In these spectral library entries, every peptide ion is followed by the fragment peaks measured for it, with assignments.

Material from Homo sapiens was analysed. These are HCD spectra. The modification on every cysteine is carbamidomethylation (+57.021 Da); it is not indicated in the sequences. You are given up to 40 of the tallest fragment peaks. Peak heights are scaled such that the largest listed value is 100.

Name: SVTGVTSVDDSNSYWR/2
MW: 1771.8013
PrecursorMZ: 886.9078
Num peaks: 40
159.113 26 a2
175.119 10 y1
187.108 25 b2
201.124 7 int. VT
213.088 7
213.124 7
230.149 8
241.155 7
258.145 20 int. VTG
270.145 7 b3-H2O
288.155 10 b3
309.156 10
327.166 51 b4-H2O
341.181 8
345.177 25 b4
359.192 12 int. TGVT
361.199 13 y2
376.151 8
398.240 9
416.250 17 a5
426.235 26 b5-H2O
444.246 12 b5
465.198 12
509.272 8
524.263 8 y3
527.285 12 b6-H2O
545.289 8 b6
611.287 8
812.369 31 y6
834.384 7 y15-H2O²⁺
927.396 26 y7
1042.423 80 y8
1141.491 33 y9
1209.534 10
1228.521 58 y10
1308.598 9
1312.553 6 y11-NH3
1329.570 100 y11
1485.663 12 y13
1586.695 7 y14
Posterior probability: 0.99